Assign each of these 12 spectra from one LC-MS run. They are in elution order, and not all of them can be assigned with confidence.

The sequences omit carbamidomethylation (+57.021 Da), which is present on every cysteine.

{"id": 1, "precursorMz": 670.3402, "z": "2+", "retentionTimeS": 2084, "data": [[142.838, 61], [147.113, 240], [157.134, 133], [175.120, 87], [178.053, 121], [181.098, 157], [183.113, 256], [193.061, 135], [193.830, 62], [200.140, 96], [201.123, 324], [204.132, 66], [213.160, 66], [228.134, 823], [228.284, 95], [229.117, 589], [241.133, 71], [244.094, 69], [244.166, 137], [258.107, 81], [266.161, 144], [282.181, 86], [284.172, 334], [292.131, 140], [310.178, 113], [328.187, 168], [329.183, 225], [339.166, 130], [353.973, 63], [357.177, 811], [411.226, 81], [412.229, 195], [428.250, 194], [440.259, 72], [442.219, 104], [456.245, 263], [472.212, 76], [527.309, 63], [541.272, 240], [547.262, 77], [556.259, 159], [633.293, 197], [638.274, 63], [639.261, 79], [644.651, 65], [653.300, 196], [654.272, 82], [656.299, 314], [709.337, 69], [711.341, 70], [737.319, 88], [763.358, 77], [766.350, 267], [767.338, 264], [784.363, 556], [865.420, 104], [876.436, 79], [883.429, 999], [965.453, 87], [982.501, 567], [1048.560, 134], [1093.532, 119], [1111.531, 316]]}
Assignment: GAVEVVQDEQHK via the M+1 peak
Probability correct: 0.99
Lower-ranked matches: none
PTMs: none; Observed mass: 1338.666 Da (M+1 peak)
Explained peaks: 147.113 = y1; 200.140 = a3; 201.123 = internal VE-CO; 228.134 = b3; 229.117 = internal VE; 244.094 = internal QD; 258.107 = internal EQ; 266.161 = y2-H2O; 284.172 = y2; 310.178 = internal VEV-H2O; 328.187 = internal VEV; 329.183 = a4; 339.166 = b4-H2O; 357.177 = b4; 412.229 = y3; 428.250 = a5; 442.219 = y7++; 456.245 = b5; 541.272 = y4; 547.262 = y9-H2O++; 656.299 = y5; 766.350 = y6-H2O; 767.338 = y6-NH3; 784.363 = y6; 865.420 = y7-H2O; 883.429 = y7; 982.501 = y8; 1093.532 = y9-H2O; 1111.531 = y9

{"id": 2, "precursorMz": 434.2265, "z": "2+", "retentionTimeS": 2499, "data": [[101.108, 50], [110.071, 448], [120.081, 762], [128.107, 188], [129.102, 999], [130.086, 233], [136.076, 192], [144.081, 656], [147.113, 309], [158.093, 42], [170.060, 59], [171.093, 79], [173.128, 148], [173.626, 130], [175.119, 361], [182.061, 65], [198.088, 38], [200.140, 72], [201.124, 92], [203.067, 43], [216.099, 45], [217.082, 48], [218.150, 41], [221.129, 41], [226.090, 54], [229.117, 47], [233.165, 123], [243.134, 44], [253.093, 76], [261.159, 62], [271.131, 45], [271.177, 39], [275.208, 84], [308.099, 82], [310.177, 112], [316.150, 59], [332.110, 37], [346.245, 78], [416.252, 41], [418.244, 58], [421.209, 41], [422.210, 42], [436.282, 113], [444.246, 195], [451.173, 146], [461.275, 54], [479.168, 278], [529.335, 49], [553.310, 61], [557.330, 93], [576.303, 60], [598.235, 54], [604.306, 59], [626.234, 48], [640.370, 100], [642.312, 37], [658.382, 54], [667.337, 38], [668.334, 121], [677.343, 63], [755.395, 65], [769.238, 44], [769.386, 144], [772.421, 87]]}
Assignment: VTN(+0.98)LEYK
Probability correct: 0.40
Lower-ranked matches: other, probability 0.60
Observed mass: 866.438 Da
Explained peaks: 101.108 = Imm-K; 129.102 = y1-H2O; 130.086 = y1-NH3; 136.076 = Imm-Y; 147.113 = y1; 173.128 = a2; 201.124 = b2; 310.177 = y2; 316.150 = b3; 421.209 = y3-H2O; 667.337 = y5

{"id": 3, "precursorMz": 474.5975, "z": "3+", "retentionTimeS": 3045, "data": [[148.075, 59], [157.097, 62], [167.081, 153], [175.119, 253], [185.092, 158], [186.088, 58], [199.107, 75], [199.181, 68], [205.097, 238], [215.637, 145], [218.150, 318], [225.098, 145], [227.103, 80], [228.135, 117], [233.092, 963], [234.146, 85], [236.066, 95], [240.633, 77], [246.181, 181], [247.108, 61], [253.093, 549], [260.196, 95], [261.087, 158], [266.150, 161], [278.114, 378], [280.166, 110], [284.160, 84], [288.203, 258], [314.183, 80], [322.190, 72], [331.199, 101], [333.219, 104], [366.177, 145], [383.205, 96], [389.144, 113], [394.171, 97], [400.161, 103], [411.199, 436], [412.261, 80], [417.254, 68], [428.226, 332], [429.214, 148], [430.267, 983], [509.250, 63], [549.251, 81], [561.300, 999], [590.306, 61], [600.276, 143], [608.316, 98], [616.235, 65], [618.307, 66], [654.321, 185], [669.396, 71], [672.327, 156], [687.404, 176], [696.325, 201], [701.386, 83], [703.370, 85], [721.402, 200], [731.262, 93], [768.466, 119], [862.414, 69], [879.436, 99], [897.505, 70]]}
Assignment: KGQNPEVS(-18.01)GIPSVK
Probability correct: 0.35
Lower-ranked matches: KGQNPE(-18.01)VSGIPSVK, probability 0.20; other, probability 0.45
The peaks do not settle the modification site.
Observed mass: 1420.771 Da
Explained peaks for the leading candidate: 215.637 = y4++; 246.181 = y2; 266.150 = internal PSV-H2O; 284.160 = internal PSV; 314.183 = b3; 411.199 = b4-NH3; 428.226 = b4; 430.267 = y4; 654.321 = b6; 669.396 = y7; 768.466 = y8; 862.414 = b9-NH3; 879.436 = b9; 897.505 = y9

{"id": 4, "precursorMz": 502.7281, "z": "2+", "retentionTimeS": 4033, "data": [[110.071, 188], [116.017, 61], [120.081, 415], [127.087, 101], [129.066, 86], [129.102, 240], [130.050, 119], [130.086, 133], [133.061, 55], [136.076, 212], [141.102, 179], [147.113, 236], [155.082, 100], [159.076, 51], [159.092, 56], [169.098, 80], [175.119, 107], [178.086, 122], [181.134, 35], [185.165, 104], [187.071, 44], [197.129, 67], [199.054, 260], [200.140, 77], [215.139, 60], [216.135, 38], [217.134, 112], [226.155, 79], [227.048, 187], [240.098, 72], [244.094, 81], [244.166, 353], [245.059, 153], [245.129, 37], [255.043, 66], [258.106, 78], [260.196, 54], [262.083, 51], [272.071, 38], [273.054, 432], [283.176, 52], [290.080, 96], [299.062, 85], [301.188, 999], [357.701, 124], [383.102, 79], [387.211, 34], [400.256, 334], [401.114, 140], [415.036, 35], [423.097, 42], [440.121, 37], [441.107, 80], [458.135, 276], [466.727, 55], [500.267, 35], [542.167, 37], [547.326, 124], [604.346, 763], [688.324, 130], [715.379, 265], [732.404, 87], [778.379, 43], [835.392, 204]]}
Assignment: CEQ(-17.03)GFVGPK
Probability correct: 0.50
Lower-ranked matches: other, probability 0.50
Observed mass: 1003.442 Da
Explained peaks: 120.081 = Imm-F; 127.087 = internal GP-CO; 129.102 = y1-H2O; 130.086 = y1-NH3; 147.113 = y1; 155.082 = internal GP; 226.155 = y2-H2O; 244.166 = y2; 262.083 = a2; 272.071 = b2-H2O; 283.176 = y3-H2O; 290.080 = b2; 301.188 = y3; 383.102 = b3-H2O; 400.256 = y4; 401.114 = b3; 440.121 = b4-H2O; 441.107 = b4-NH3; 458.135 = b4; 547.326 = y5; 604.346 = y6; 715.379 = y7

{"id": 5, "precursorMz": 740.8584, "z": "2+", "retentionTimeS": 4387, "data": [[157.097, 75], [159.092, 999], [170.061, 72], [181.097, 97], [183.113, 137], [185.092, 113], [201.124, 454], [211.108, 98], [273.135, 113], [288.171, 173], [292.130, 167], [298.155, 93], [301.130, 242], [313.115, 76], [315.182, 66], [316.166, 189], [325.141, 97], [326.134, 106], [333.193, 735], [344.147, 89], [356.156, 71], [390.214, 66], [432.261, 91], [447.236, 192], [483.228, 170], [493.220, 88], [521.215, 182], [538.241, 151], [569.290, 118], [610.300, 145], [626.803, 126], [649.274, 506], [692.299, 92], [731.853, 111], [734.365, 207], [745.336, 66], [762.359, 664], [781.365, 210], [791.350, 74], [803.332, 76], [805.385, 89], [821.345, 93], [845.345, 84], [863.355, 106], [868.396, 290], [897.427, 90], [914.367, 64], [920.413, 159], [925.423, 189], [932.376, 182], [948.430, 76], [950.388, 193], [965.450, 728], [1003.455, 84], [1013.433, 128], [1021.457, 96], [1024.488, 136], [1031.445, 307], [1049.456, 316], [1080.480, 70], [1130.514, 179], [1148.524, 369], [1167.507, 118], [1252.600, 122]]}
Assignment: EVDIN(-17.03)HGDSVVWK
Probability correct: 0.70
Lower-ranked matches: other, probability 0.30
Observed mass: 1479.702 Da
Explained peaks: 159.092 = Imm-W; 201.124 = a2; 211.108 = b2-H2O; 315.182 = y2-H2O; 316.166 = y2-NH3; 326.134 = b3-H2O; 333.193 = y2; 344.147 = b3; 432.261 = y3; 569.290 = y10++; 626.803 = y11++; 731.853 = parent-H2O++; 845.345 = b8-H2O; 863.355 = b8; 932.376 = b9-H2O; 950.388 = b9; 1021.457 = a10; 1024.488 = y9; 1031.445 = b10-H2O; 1049.456 = b10; 1130.514 = b11-H2O; 1148.524 = b11; 1252.600 = y11

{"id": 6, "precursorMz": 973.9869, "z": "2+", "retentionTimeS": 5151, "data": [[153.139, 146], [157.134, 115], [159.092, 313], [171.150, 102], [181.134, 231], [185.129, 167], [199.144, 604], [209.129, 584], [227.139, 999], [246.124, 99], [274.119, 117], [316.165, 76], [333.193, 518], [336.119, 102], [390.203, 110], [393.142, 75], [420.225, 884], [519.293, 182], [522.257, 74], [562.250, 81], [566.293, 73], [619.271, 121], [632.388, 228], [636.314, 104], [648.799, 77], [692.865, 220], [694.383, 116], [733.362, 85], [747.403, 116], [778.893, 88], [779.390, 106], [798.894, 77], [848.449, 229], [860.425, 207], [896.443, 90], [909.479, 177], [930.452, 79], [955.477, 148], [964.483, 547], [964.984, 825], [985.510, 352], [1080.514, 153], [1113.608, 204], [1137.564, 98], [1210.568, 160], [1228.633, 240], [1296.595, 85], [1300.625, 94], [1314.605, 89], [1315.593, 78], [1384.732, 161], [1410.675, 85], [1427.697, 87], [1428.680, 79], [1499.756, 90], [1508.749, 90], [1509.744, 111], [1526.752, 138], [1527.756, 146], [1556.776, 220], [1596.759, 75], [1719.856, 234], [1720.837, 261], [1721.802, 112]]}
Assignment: (+43.01)-IAYGDGVDKHTDLVSWK
Probability correct: 0.70
Lower-ranked matches: other, probability 0.30
Observed mass: 1945.959 Da
Explained peaks: 159.092 = Imm-W; 246.124 = internal SW-CO; 274.119 = internal SW; 316.165 = y2-NH3; 333.193 = y2; 336.119 = internal YGD; 393.142 = internal YGDG; 420.225 = y3; 519.293 = y4; 692.865 = y12++; 747.403 = y6; 778.893 = y14++; 779.390 = y14++ iso1; 798.894 = b15-H2O++; 848.449 = y7; 860.425 = y15++; 964.984 = parent-H2O++; 985.510 = y8; 1113.608 = y9; 1228.633 = y10; 1315.593 = b12; 1384.732 = y12; 1410.675 = b13-H2O; 1428.680 = b13; 1499.756 = y13; 1509.744 = b14-H2O; 1527.756 = b14; 1556.776 = y14; 1596.759 = b15-H2O; 1719.856 = y15

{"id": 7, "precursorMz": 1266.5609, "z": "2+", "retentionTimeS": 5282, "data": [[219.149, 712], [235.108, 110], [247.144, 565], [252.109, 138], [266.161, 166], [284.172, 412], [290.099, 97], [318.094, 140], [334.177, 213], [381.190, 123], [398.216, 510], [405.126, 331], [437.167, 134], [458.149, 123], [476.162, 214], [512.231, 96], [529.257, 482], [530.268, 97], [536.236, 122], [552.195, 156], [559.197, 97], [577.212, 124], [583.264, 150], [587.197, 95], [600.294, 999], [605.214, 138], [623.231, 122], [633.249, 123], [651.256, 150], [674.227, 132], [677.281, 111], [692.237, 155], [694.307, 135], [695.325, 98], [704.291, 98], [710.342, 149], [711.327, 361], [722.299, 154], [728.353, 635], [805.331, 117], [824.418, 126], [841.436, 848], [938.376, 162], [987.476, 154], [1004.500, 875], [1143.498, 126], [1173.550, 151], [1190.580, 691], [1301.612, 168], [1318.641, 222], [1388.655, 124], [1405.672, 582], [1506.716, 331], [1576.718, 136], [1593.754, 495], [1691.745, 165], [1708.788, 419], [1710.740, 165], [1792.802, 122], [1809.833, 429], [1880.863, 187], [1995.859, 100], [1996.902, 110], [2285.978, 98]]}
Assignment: VFSSDDATDSTSQWYLQAMNHK via the M+1 peak
Probability correct: 0.99
Lower-ranked matches: none
PTMs: none; Observed mass: 2531.107 Da (M+1 peak)
Explained peaks: 219.149 = a2; 235.108 = internal FS; 247.144 = b2; 252.109 = internal NH; 266.161 = y2-H2O; 284.172 = y2; 290.099 = internal SSD; 318.094 = internal SDD; 334.177 = b3; 381.190 = y3-NH3; 398.216 = y3; 405.126 = internal SSDD; 437.167 = internal FSSD; 512.231 = y4-NH3; 529.257 = y4; 536.236 = b5; 583.264 = y5-NH3; 600.294 = y5; 633.249 = b6-H2O; 694.307 = a7; 704.291 = b7-H2O; 711.327 = y6-NH3; 722.299 = b7; 728.353 = y6; 805.331 = b8-H2O; 841.436 = y7; 938.376 = b9; 987.476 = y8-NH3; 1004.500 = y8; 1173.550 = y9-NH3; 1190.580 = y9; 1301.612 = y10-NH3; 1318.641 = y10; 1388.655 = y11-NH3; 1405.672 = y11; 1506.716 = y12; 1576.718 = y13-NH3; 1593.754 = y13; 1691.745 = y14-NH3; 1708.788 = y14; 1792.802 = y15-NH3; 1809.833 = y15; 1880.863 = y16

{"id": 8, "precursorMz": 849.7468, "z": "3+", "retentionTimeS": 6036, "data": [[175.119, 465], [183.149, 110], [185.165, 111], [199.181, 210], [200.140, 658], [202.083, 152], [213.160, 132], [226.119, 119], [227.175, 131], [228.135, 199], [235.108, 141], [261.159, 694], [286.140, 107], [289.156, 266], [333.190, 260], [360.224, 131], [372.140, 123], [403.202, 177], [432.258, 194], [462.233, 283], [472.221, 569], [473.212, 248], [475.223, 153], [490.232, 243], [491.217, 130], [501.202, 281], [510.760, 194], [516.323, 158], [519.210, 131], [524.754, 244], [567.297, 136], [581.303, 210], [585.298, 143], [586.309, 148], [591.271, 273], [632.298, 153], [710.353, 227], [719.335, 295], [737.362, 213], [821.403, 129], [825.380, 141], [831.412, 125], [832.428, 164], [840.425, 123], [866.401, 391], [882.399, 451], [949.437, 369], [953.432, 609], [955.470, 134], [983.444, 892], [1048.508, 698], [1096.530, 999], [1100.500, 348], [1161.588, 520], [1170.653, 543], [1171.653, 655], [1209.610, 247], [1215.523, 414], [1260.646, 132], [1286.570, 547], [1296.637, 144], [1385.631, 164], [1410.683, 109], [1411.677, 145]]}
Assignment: VGLGGEHSPDVLVADFSFQEEGTR via the M+1 peak
Probability correct: 0.99
Lower-ranked matches: none
PTMs: none; Observed mass: 2546.219 Da (M+1 peak)
Explained peaks: 175.119 = y1; 228.135 = internal GLG; 286.140 = internal VAD; 333.190 = y3; 462.233 = y4; 475.223 = b10++; 524.754 = b11++; 581.303 = b12++; 591.271 = y5; 719.335 = y6; 737.362 = b8; 866.401 = y7; 949.437 = b10; 953.432 = y8; 1048.508 = b11; 1100.500 = y9; 1161.588 = b12; 1215.523 = y10; 1260.646 = b13; 1286.570 = y11; 1385.631 = y12

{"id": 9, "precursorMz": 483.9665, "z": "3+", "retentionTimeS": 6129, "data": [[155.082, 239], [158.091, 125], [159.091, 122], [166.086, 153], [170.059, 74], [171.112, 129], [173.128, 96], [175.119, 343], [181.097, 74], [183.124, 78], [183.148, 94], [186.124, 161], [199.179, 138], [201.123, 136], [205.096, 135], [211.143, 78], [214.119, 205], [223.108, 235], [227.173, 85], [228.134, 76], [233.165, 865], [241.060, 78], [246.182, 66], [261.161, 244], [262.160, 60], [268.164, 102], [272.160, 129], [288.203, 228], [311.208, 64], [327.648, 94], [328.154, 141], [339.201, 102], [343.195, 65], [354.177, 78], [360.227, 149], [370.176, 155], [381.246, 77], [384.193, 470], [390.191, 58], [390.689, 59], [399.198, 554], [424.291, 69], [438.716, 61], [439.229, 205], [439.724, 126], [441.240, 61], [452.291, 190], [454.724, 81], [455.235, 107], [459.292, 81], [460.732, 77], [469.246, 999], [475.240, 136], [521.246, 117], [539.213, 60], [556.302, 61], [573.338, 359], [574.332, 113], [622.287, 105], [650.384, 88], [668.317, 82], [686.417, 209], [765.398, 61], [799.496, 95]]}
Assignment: GPIIAPTLINVNVK via the M+1 peak
Probability correct: 0.99
Lower-ranked matches: none
PTMs: none; Observed mass: 1448.878 Da (M+1 peak)
Explained peaks: 155.082 = b2; 246.182 = y2; 268.164 = b3; 343.195 = y3-NH3; 360.227 = y3; 381.246 = b4; 424.291 = a5; 452.291 = b5; 459.292 = y4; 556.302 = y5-NH3; 573.338 = y5; 650.384 = b7; 686.417 = y6; 799.496 = y7

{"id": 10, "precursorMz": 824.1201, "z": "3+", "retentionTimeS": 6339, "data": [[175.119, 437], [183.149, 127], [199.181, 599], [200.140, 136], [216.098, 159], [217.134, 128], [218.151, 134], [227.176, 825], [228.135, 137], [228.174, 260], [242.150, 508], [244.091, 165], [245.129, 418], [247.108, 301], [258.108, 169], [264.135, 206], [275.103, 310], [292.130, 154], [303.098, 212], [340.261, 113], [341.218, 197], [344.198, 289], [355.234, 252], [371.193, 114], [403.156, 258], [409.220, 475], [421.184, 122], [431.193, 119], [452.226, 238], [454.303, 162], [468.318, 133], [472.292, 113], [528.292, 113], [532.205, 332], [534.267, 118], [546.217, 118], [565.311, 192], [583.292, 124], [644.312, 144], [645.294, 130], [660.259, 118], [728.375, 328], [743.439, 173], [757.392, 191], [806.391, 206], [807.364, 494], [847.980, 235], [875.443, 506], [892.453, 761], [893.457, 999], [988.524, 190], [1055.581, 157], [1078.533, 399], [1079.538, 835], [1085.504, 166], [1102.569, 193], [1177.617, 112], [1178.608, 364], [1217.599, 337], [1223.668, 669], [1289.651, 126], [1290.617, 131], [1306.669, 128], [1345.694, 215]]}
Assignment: QYQELIPFVKPAPIDVEAAAAAK via the M+1 peak
Probability correct: 0.60
Lower-ranked matches: other, probability 0.40
Observed mass: 2469.338 Da (M+1 peak)
Explained peaks: 200.140 = y2-H2O; 218.151 = y2; 264.135 = a2; 275.103 = b2-NH3; 292.130 = b2; 528.292 = y11++; 532.205 = b4-NH3; 644.312 = b5-H2O; 645.294 = b5-NH3; 757.392 = b6-H2O; 847.980 = y17++; 1055.581 = y11; 1223.668 = y13

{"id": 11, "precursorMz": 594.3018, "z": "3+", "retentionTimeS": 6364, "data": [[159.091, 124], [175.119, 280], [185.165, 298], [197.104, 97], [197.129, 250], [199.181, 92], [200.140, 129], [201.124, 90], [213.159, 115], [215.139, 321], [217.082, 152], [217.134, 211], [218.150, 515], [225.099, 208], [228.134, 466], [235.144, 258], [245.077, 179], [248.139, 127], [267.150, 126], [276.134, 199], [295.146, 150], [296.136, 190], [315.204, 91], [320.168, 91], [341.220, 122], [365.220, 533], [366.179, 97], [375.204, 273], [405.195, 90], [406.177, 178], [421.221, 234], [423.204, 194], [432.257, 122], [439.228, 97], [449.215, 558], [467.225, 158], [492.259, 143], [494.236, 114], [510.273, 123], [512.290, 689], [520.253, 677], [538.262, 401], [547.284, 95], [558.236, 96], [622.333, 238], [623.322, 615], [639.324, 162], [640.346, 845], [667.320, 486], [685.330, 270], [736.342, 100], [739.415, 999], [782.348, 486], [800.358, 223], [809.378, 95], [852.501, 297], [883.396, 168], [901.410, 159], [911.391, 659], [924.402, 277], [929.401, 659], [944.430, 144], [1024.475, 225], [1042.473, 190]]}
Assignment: ELSHAFN(+0.98)EIVQFFAK
Probability correct: 0.99
Lower-ranked matches: none
PTMs: deamidation on N7; Observed mass: 1779.884 Da
Explained peaks: 185.165 = internal IV-CO; 197.104 = internal SH-CO; 200.140 = y2-H2O; 201.124 = y2-NH3; 213.159 = internal IV; 215.139 = a2; 217.082 = internal N(+0.98)E-CO; 218.150 = y2; 225.099 = internal SH; 228.134 = internal VQ; 245.077 = internal N(+0.98)E; 248.139 = internal QF-CO; 267.150 = internal FF-CO; 276.134 = internal QF; 295.146 = internal FF; 296.136 = internal SHA; 341.220 = internal IVQ; 365.220 = y3; 366.179 = internal FFA; 375.204 = internal VQF; 423.204 = internal QFF; 439.228 = a4; 449.215 = b4-H2O; 467.225 = b4; 512.290 = y4; 520.253 = b5-H2O; 538.262 = b5; 623.322 = y5-NH3; 640.346 = y5; 667.320 = b6-H2O; 685.330 = b6; 739.415 = y6; 782.348 = b7-H2O; 800.358 = b7; 809.378 = b14-NH3++; 852.501 = y7; 901.410 = a8; 911.391 = b8-H2O; 929.401 = b8; 1024.475 = b9-H2O

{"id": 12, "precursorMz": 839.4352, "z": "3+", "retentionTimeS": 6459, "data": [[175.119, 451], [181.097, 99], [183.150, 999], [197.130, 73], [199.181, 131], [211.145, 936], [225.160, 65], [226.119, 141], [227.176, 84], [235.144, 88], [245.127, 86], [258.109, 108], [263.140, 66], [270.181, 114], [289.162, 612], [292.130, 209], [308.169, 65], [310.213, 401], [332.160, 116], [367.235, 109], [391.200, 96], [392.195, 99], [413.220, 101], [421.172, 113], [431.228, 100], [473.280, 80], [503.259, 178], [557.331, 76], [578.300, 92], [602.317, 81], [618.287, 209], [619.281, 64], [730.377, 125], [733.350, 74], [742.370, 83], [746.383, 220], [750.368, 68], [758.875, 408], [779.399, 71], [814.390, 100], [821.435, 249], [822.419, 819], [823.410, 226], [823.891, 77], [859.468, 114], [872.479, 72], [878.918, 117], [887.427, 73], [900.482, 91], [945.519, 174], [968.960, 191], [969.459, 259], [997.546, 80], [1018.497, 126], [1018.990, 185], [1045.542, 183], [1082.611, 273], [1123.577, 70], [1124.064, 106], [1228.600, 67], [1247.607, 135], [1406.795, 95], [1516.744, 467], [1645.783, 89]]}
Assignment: GVLPIVYQEPTASDWLKDVDNR via the M+1 peak
Probability correct: 0.99
Lower-ranked matches: none
PTMs: none; Observed mass: 2515.284 Da (M+1 peak)
Explained peaks: 175.119 = y1; 270.181 = b3; 289.162 = y2; 310.213 = internal VLP; 367.235 = b4; 391.200 = internal VYQ; 421.172 = internal YQE; 473.280 = internal PIVY; 503.259 = y4; 618.287 = y5; 730.377 = internal PIVYQE; 746.383 = y6; 750.368 = y13-NH3++; 758.875 = y13++; 814.390 = y14-H2O++; 859.468 = y7; 878.918 = y15-NH3++; 887.427 = y15++; 968.960 = y16++; 969.459 = y16++ iso1; 1018.497 = y17++; 1018.990 = y17++ iso1; 1045.542 = y8; 1247.607 = y10; 1516.744 = y13; 1645.783 = y14

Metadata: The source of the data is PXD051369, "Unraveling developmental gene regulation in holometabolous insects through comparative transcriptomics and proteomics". The sample was prepared from Bombyx mori. The sample: material: whole animal; time: egg, freshly laid (white); stage: egg. Protein digestion was performed with trypsin. Setup: Orbitrap Exploris 480, HCD.